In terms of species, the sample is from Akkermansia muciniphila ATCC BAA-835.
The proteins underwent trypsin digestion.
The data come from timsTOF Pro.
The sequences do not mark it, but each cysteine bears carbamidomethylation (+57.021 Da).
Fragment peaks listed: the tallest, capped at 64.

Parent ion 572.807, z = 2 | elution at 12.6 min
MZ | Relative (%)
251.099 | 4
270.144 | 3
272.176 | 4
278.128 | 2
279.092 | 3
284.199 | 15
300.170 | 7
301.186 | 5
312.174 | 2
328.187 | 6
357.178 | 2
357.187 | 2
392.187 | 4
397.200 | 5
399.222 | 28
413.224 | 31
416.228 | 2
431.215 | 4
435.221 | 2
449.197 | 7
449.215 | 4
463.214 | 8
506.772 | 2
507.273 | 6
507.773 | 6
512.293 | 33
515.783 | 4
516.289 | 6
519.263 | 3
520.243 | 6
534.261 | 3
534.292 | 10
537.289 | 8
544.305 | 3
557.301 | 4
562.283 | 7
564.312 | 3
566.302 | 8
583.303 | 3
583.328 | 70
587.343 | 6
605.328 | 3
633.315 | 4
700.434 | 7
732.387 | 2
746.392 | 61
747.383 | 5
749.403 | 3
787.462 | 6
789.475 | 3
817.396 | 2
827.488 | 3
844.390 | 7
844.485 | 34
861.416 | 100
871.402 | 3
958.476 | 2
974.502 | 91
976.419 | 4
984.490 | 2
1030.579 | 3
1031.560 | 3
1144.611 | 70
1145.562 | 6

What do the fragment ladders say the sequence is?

Precursor m/z 572.807 at 2+ works out to 1143.599 Da neutral mass.

Take water plus a proton (19.018) as the start and read the y series from the C-terminus:
y2 312.174: +293.156 = a gap (could be H + R, in either order)
y3 413.224: +101.050 = T
y4 512.293: +99.069 = V
y5 583.328: +71.035 = A
y6 746.392: +163.064 = Y
y7 861.416: +115.024 = D
y8 974.502: +113.086 = L/I
From the last y ion to the whole peptide (MH+): 170.10 = a gap (could be A + V, or G + L/I, in either order)

b series read N-terminus first; origin at a proton (1.007):
b 284.199: +283.192 = an unresolved gap
b 399.222: +115.023 = D
b 562.283: +163.061 = Y
b 633.315: +71.032 = A
b 732.387: +99.072 = V
From: last b ion; to: whole peptide (MH+ - H2O); difference: 394.21 = an unresolved gap

From these steps alone: <170.10>LDYAVT<293.156>. Any L could be I.

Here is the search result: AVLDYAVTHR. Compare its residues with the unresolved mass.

- AV: calculated 170.106, observed 170.10
- HR: calculated 293.160, observed 293.156
Calculated mass 1143.604 Da; observed 1143.599 Da.

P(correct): 99%
Matched peaks: 284.199 b3, 312.174 y2, 328.187 VLD internal, 399.222 b4, 413.224 y3, 431.215 y7^2+, 435.221 YAVT internal, 463.214 LDYA internal, 512.293 y4, 534.292 a5, 537.289 y9^2+, 562.283 b5, 566.302 y5-NH3, 583.328 y5, 605.328 a6, 633.315 b6, 732.387 b7, 746.392 y6, 844.390 y7-NH3, 861.416 y7, 974.502 y8, 1144.611 precursor
Likely interfering peptide: IWGSLSAKPGK [z=2] - 300.170 b2, 301.186 y3, 700.434 y7, 787.462 y8, 844.485 y9